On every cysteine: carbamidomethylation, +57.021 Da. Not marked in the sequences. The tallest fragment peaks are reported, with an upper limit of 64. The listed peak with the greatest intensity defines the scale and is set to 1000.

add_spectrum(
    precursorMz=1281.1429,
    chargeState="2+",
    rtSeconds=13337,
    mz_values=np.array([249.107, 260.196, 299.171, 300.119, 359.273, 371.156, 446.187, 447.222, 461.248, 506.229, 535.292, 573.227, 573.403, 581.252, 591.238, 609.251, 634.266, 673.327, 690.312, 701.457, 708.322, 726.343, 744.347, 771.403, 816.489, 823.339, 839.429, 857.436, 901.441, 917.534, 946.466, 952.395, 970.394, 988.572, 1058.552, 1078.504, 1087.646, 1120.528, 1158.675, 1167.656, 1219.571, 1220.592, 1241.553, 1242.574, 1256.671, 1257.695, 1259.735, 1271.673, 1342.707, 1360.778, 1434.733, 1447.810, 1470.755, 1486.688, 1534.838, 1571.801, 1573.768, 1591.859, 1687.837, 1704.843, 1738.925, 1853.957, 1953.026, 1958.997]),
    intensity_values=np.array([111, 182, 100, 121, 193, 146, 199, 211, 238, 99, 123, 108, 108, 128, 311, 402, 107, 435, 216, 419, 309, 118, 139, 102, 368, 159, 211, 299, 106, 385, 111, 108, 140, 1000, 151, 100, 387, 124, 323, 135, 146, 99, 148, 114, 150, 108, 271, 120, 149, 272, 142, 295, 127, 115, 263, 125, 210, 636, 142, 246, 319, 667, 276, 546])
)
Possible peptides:
1) DTTAGYVDFGSSTTAVATN[+0.9840]GATIVLK, high
Cleavages seen: 17 of 25 | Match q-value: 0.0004 | Observed mass: 2560.271 Da | Order not shown by the fragments: D1-G5, G20-A21, T22-V24, L25-K26
Identified fragments: 260.196 [y2] | 573.403 [y5] | 701.457 [y7] | 816.489 [y8] | 917.534 [y9] | 988.572 [y10] | 1087.646 [y11] | 1158.675 [y12] | 1259.735 [y13] | 1360.778 [y14] | 1447.810 [y15] | 1534.838 [y16] | 1591.859 [y17] | 1738.925 [y18] | 1853.957 [y19] | 1953.026 [y20] | 1058.552 [y21++] | 446.187 [b5] | 609.251 [b6] | 708.322 [b7] | 823.339 [b8] | 300.119 [b3-H2O] | 371.156 [b4-H2O] | 591.238 [b6-H2O] | 690.312 [b7-H2O] | 952.395 [b9-H2O]

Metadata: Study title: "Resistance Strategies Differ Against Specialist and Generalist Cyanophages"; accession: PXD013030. The peptides come from proteins digested with trypsin. The spectra come from Q Exactive, and fragmentation was by HCD.